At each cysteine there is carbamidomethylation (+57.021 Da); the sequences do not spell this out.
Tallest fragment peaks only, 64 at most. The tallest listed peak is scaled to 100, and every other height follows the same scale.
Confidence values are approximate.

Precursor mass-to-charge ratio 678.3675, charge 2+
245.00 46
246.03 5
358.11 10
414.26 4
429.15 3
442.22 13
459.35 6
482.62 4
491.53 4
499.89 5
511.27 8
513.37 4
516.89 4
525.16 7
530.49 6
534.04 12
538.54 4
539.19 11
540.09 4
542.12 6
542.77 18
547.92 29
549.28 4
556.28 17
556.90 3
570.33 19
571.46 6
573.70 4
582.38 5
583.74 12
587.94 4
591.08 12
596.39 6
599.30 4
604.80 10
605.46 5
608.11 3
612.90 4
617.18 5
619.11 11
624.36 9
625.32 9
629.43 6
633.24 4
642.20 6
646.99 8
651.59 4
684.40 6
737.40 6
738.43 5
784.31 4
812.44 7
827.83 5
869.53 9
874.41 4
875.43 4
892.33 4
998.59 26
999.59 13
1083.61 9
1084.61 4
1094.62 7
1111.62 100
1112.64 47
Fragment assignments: y2 (245.00), y3 (358.11), b4 (442.22), b5 (570.33), b6 (684.40), b7 (812.44), b8 (869.53), b9 (998.59), b10 (1111.62), b11^2 (604.80), b10-17 (1094.62), a4 (414.26), a10 (1083.61), b5 M+1 (571.46), b9 M+1 (999.59), b10 M+1 (1112.64)
Best hit: ARTLKNQGELPE, 0.99
PTMs: none
Chemical formula: C57H98N18O20
Mass error: -0.0 ppm
Share of listed intensity explained: 51%
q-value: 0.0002
Protein's organism: Schizosaccharomyces pombe
Residues whose order the peaks leave open: A1-L4

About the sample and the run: Sample species: Schizosaccharomyces pombe OY26. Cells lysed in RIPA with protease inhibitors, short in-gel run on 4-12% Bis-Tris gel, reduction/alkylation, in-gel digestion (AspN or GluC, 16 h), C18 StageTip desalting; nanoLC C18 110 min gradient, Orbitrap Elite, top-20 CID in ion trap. The sample: strain: oy26; material: whole cell lysate; extract: in-gel digest with GluC. The proteins underwent Glu-C digestion. Instrument: LTQ Orbitrap Elite; fragmentation: CID. Low-resolution MS/MS; allow 0.5 m/z on fragment masses.